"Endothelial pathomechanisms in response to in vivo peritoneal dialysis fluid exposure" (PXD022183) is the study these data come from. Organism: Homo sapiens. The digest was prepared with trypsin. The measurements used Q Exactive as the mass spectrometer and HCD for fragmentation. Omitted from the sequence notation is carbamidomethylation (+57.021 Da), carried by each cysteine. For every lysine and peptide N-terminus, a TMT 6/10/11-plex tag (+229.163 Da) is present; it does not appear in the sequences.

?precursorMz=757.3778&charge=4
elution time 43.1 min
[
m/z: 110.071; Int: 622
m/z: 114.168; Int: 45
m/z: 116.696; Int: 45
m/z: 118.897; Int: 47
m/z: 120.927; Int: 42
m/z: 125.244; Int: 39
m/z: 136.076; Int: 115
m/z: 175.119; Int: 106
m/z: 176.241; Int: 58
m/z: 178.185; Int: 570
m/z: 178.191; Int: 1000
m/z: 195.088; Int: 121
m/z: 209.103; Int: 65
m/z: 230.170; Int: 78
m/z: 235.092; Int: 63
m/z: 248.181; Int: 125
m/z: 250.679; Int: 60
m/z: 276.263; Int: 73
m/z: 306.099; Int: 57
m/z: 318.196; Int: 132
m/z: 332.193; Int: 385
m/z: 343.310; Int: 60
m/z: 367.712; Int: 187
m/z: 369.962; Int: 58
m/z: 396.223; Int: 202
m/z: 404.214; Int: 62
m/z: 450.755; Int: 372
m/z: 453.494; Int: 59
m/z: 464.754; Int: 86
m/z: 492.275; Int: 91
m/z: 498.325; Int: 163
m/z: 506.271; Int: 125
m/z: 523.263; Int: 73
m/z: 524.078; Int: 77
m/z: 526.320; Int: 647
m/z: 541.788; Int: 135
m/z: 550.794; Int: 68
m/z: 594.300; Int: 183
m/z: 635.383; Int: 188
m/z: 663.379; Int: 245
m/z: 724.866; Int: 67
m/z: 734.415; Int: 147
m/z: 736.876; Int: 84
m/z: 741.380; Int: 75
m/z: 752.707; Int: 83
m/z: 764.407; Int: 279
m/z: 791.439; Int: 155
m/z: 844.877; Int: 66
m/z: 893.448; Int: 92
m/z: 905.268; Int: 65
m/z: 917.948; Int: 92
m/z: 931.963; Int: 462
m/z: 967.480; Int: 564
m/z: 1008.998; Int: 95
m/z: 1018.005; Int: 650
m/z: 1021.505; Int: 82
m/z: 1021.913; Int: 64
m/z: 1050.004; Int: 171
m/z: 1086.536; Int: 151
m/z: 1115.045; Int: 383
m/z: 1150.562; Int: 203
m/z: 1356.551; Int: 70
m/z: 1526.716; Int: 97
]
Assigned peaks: y1 +R 175.119 | y4 +GYQ 523.263 | y5 +A 594.300 | y7 +GL 764.407 | y8 +E 893.448 | y9 +Q 1021.505 | y14 1526.716 | y19^2 1050.004 | b4 526.320 | b5 +H 663.379 | b5^2 332.193 | b6 +A 734.415 | b6^2 367.712 | b7 +G 791.439 | b7^2 396.223 | b8^2 +H 464.754 | b10^2 +TA 550.794 | y19-CH4SO^2 1018.005 | b9-H2O^2 506.271 | b10-H2O^2 541.788 | a4 498.325 | a5 635.383 | precursor-CH4SO^4 741.380 | H immonium 110.071 | Y immonium 136.076 | intact tag 230.170
Candidate: AGPAHAGHTAPM[Oxidation]RPSYSAQEGLAGYQR
Reliability: near certain
Modified residues: oxidation on M12
Elemental formula: C127[13C]4H201N40[15N]O40S
Share of listed intensity explained: 48%
Cleavages seen: 13 of 26
From protein: Tensin-1 (TNS1, Q9HBL0)
Organism: Homo sapiens
Precursor neutral mass: 3025.482 Da